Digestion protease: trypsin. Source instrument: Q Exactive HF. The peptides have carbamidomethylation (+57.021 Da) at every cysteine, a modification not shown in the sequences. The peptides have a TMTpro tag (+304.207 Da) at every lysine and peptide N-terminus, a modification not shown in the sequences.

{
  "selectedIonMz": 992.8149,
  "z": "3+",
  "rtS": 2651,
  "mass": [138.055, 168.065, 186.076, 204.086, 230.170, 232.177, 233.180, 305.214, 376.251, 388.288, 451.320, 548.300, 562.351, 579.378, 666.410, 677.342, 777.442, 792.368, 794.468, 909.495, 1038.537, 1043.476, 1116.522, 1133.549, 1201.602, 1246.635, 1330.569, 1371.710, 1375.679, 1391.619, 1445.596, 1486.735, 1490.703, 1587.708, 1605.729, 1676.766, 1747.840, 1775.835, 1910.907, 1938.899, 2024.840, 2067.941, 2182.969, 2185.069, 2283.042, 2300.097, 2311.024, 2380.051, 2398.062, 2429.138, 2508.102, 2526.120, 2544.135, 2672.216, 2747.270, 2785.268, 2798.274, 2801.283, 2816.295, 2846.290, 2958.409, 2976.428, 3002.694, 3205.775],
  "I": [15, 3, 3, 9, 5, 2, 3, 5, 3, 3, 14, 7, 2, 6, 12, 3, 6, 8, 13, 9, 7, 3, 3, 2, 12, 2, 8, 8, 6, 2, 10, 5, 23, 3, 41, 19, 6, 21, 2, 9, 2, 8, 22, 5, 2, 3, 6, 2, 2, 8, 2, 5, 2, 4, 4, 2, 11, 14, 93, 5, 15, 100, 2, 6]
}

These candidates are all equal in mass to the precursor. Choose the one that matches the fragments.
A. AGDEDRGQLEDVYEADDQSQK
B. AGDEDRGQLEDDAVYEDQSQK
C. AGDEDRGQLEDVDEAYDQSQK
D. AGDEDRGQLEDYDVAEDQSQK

Answer: B, AGDEDRGQLEDDAVYEDQSQK.

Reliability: high
Identified fragments: tag ion (305.214) | b(1) (376.251) | y(1) (451.320) | b(3) (548.300) | y(2)-NH3 (562.351) | y(2) (579.378) | y(3) (666.410) | b(4) (677.342) | y(4)-NH3 (777.442) | b(5) (792.368) | y(4) (794.468) | y(5) (909.495) | y(6) (1038.537) | b(8)-NH3 (1116.522) | b(8) (1133.549) | y(7) (1201.602) | b(9) (1246.635) | y(9) (1371.710) | b(10) (1375.679) | y(10) (1486.735) | b(11) (1490.703) | b(12)-H2O (1587.708) | b(12) (1605.729) | b(13) (1676.766) | a(14) (1747.840) | b(14) (1775.835) | a(15) (1910.907) | b(15) (1938.899) | b(16) (2067.941) | b(17) (2182.969) | y(16) (2185.069) | a(18) (2283.042) | y(17) (2300.097) | b(18) (2311.024) | b(19)-H2O (2380.051) | b(19) (2398.062) | y(18) (2429.138) | b(20)-H2O (2508.102) | b(20) (2526.120) | p (2976.428)